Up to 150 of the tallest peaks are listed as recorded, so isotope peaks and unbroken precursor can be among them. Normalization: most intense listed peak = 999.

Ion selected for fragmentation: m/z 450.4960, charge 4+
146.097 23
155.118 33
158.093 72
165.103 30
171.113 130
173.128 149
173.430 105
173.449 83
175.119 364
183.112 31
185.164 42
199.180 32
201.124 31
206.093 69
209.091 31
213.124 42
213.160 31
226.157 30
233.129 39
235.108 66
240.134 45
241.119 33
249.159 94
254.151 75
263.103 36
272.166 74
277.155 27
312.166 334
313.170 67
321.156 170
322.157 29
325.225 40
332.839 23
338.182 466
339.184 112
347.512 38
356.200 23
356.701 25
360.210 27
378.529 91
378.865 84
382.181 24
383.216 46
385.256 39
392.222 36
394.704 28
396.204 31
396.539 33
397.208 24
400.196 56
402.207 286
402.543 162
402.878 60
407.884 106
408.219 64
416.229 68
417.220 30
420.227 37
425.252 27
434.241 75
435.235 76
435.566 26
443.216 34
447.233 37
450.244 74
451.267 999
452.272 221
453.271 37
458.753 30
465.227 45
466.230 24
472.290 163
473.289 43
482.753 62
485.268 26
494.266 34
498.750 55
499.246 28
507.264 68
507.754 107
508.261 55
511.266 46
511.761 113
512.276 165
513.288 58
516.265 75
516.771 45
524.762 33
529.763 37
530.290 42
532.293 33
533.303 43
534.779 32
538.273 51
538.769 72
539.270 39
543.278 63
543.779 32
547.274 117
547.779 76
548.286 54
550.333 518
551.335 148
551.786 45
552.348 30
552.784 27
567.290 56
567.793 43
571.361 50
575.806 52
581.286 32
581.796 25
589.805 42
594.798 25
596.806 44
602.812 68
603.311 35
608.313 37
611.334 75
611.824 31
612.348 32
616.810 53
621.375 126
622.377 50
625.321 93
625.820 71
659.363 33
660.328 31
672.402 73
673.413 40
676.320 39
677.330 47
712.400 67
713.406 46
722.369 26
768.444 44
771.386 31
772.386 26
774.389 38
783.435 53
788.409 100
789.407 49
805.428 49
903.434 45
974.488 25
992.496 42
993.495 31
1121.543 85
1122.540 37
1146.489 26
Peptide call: KENRPYKDFAVLYR - 0.99
Modified residues: none
Elemental formula: C83H127N23O22
Monoisotopic mass: 1797.9526 Da
Bond coverage: 7 of 13
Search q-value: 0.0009
Protein match: ATP-dependent DNA helicase PcrA (pcrA, Q18D66)
Taxon: Clostridioides difficile
Precursor neutral mass: 1797.955 Da
Residues the ladder does not order: K1-Y6, V11-L12
Matched peaks: 550.333 = y4 | 338.182 = y2 | 175.119 = y1 | 321.156 = y2-NH3 | 551.335 = y4 iso1 | 621.375 = y5 | 339.184 = y2 iso1 | 507.754 = b8-NH3++ | 788.409 = b6 | 625.321 = b10++ | 516.265 = b8++ | 434.241 = y3-NH3 | 158.093 = y1-NH3 | 625.820 = b10++ iso1 | 507.264 = b8-H2O++ | 400.196 = int ENR | 616.810 = b10-NH3++ | 622.377 = y5 iso1 | 789.407 = b6 iso1 | 511.266 = b4-NH3 | 516.771 = b8++ iso1 | 240.134 = b2-H2O | 768.444 = y6 | 533.303 = y4-NH3 | 589.805 = b9++ | 608.313 = b5-NH3 | 241.119 = b2-NH3 | 581.286 = b9-NH3++ | 771.386 = b6-NH3 | 458.753 = b7++ | 417.220 = b10+++ | 322.157 = y2-NH3 iso1 | 394.704 = b6++ | 772.386 = b6-NH3 iso1 | 382.181 = int ENR-H2O

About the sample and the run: Taxonomy: Clostridioides difficile 630. Recorded for this sample: strain: 630; material: cell lysate; extract: RNA-bait pull-down eluate (streptavidin beads). The peptides come from proteins digested with trypsin. Recorded with HCD fragmentation (instrument: Orbitrap Fusion).